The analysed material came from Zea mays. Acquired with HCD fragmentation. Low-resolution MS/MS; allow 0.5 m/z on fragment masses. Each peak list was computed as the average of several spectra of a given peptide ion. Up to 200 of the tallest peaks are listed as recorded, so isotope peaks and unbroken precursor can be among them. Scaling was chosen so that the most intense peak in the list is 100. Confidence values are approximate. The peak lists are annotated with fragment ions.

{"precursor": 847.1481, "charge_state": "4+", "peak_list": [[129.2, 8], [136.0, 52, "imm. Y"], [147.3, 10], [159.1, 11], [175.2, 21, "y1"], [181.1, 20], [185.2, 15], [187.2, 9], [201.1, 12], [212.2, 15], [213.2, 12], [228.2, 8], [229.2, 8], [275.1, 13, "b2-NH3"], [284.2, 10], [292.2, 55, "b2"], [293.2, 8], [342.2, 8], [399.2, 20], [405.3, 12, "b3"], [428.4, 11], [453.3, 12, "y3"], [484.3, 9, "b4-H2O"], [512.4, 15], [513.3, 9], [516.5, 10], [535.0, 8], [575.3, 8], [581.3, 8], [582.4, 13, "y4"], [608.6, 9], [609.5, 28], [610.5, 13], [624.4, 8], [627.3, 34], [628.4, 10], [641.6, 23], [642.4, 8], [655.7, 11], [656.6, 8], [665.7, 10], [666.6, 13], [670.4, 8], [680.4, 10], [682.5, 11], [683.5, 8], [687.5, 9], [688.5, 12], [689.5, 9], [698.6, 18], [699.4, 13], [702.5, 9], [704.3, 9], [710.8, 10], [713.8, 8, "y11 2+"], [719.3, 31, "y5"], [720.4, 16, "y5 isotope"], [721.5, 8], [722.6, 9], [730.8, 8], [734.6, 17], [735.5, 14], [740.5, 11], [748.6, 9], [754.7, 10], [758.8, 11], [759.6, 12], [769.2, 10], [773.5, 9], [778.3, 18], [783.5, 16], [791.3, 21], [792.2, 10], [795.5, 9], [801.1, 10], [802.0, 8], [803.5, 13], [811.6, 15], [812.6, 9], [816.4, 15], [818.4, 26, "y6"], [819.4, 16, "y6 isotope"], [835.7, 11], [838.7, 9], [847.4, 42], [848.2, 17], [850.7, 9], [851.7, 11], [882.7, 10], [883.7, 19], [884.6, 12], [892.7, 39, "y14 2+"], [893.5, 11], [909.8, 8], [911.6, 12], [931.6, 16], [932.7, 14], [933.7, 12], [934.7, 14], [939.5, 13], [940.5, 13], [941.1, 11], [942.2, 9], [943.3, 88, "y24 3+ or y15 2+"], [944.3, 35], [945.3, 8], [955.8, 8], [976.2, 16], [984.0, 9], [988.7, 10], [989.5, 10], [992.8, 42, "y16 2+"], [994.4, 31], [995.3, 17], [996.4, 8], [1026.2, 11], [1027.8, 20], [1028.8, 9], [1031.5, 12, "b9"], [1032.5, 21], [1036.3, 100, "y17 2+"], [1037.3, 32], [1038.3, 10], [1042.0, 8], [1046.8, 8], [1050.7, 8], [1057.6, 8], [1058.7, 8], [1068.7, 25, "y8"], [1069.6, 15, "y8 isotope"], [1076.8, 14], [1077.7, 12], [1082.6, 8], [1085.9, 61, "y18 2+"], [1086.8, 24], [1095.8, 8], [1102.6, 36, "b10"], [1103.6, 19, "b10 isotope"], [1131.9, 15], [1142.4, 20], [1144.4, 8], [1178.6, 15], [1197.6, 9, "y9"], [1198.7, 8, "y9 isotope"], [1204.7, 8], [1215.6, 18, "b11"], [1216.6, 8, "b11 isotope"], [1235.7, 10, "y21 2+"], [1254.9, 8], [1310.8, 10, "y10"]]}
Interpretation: YQLPGEDLDALVSVTN(deam)DEDLEHLVHEYDR, 99%
Chemical formula: C147H221N37O55 | Monoisotopic mass: 3384.5634 Da | Bond coverage: 18 of 28